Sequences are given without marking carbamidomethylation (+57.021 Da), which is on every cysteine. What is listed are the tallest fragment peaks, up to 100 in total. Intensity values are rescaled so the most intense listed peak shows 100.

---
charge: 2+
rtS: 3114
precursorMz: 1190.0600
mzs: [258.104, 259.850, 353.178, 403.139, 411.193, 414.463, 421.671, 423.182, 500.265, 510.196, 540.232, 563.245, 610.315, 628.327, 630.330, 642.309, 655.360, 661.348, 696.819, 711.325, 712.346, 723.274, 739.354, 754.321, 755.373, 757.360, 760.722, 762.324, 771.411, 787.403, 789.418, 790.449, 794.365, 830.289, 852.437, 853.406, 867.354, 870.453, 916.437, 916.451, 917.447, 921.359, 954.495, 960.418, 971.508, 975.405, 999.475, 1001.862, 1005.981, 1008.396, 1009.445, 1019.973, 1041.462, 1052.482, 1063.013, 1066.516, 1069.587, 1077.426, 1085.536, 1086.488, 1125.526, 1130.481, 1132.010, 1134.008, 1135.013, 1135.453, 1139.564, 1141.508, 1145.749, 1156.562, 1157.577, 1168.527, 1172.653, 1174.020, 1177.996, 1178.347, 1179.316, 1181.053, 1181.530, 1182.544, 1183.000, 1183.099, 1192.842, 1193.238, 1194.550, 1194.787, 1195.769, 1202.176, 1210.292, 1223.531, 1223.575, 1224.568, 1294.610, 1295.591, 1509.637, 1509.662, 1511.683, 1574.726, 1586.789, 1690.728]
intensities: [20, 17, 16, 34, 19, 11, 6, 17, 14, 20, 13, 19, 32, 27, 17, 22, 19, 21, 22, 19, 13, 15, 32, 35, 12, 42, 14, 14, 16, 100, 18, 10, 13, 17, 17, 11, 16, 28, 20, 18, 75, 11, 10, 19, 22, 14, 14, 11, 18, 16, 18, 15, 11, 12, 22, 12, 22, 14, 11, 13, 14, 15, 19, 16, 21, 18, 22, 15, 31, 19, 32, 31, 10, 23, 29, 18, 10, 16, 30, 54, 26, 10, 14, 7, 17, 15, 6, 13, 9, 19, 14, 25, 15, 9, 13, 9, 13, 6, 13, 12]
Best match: EQLSVAEITNACFEPANQMVK
Posterior probability: 85%
Modified residues: only the fixed ones | Formula: C101H163N27O35S2 | Monoisotopic mass: 2378.1246 Da | Error: -8.1 ppm | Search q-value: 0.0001 | Precursor neutral mass: 2378.105 Da
What each peak is: b2 258.104, b3-H2O 353.178, int. PANQ 411.193, b6-H2O 610.315, b6 628.327, b7-H2O 739.354, b7 757.360, y7 787.403, b8-H2O 852.437, b8 870.453, y8 916.451, b9-NH3 954.495, b9 971.508, b10 1085.536, y20++ 1125.526, b11-NH3 1139.564, b11 1156.562, precursor-H2O++ 1181.053, precursor-NH3++ 1181.530, y10 1223.575, y11 1294.610, y13 1509.662, b14-H2O 1574.726

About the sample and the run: Proteolytic enzyme: trypsin. Instrument: timsTOF Pro.